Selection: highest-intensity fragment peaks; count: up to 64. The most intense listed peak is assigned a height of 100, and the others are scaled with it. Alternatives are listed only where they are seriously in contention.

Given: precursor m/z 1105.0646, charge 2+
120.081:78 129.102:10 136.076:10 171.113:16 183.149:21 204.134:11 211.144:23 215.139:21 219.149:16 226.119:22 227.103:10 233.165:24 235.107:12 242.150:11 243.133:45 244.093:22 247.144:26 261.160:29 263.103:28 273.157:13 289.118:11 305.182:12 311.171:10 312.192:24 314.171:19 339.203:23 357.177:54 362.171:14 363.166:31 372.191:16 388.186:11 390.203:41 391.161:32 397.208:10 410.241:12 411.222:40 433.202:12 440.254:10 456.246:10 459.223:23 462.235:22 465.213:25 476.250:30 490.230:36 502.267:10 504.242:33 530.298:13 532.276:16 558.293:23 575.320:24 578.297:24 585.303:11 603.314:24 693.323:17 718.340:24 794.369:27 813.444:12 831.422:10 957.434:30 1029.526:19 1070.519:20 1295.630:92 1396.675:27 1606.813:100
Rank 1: LGADFVPITPQLYTDIC(cam)TGK - 99%
PTMs: carbamidomethylation on C17 | Molecular formula: C100H157N23O31S | Monoisotopic mass: 2208.1137 Da | Mass error: +0.4 ppm | Matched intensity: 68% | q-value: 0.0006 | Observed mass: 2208.115 Da
Identified fragments:
m/z 1606.81: y14+
m/z 1295.63: y11+
m/z 120.08: Imm-F
m/z 357.18: b4+
m/z 504.24: b5+
m/z 391.16: internal GADF
m/z 476.25: a5+
m/z 957.43: y8+
m/z 263.10: internal DF
m/z 794.37: y7+
m/z 1396.68: y12+
m/z 247.14: internal FV
m/z 465.21: y4+
m/z 312.19: internal PIT
m/z 578.30: y5+
m/z 603.31: b6+
m/z 718.34: internal PQLYTD
m/z 575.32: a6+
m/z 339.20: internal PQL
m/z 459.22: internal DFVP
m/z 211.14: internal PI
m/z 226.12: internal PQ
m/z 244.09: internal GAD
m/z 215.14: internal IT
m/z 183.15: internal PI-CO
m/z 1070.52: y9+
m/z 693.32: y6+
m/z 171.11: b2+
m/z 219.15: internal FV-CO
m/z 362.17: internal DFV
m/z 235.11: internal DF-CO
m/z 813.44: b8+
m/z 305.18: y3+
m/z 204.13: y2+
m/z 585.30: b6-H2O+
m/z 242.15: b3+
m/z 136.08: Imm-Y
m/z 502.27: internal PQLY
m/z 440.25: internal ITPQ
m/z 129.10: y1-H2O+

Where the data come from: The study's record names Spodoptera frugiperda and Trichoplusia ni. Enzyme used for proteolysis: trypsin. Multiply charged fragments may be listed at their singly charged m/z, since the data were charge-deconvoluted.